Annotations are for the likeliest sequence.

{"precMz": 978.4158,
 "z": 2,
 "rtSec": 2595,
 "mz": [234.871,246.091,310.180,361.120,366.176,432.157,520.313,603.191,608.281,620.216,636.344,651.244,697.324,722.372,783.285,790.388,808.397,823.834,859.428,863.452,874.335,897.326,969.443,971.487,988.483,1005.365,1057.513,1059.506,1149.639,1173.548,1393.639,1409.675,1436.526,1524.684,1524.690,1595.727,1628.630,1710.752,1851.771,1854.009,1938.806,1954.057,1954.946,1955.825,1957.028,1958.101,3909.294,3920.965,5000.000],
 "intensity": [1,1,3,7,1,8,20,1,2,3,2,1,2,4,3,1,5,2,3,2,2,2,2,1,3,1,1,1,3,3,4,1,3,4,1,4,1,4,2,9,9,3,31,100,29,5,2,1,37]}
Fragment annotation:
  310.18 y2+
  520.31 y4+
  722.37 y6+
  859.43 y7+
  988.48 y8+
  1059.51 y9+
  1173.55 y10+
  1393.64 y12+
  697.32 y12++
  1524.68 y13+
  1595.73 y14+
  1710.75 y15+
  246.09 b2+
  361.12 b3+
  432.16 b4+
  620.22 b6+
  783.29 b7+
  897.33 b8+
  1436.53 b13+
  823.83 b15++
  603.19 b6-NH3+
  1628.63 b15-H2O+
  1955.83 parent+
ID: NMDAMGYNAEHSDPLYK (0.99)
Mods: none | Formula: C83H122N22O29S2 | Cleavages seen: 12 of 16 | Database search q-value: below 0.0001

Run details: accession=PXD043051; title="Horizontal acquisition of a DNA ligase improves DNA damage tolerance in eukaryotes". Organism(s): Adineta vaga. Sample details: material: whole animal soluble protein extract. Protein cleavage by trypsin. The peptides were measured on timsTOF Pro.